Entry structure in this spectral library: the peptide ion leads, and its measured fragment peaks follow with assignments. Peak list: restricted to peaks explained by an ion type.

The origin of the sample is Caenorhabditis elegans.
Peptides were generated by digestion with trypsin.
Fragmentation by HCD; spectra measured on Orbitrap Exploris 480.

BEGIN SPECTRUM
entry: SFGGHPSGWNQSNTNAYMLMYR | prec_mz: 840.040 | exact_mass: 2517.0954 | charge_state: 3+
m/z Height Annotation
120.080 24.2 imm F
207.112 63.0 a2
216.097 27.3 internal QS
338.183 33.1 y2
469.227 31.6 y3
486.209 37.0 b5
582.304 36.6 y4
713.342 77.0 y5
876.399 100.0 y6
913.392 50.5 b9
947.442 60.9 y7
1027.440 53.8 b10
1061.495 59.5 y8
1162.529 31.0 y9
1276.581 45.6 y10
1363.611 33.7 y11
END SPECTRUM
Est. probability: 0.99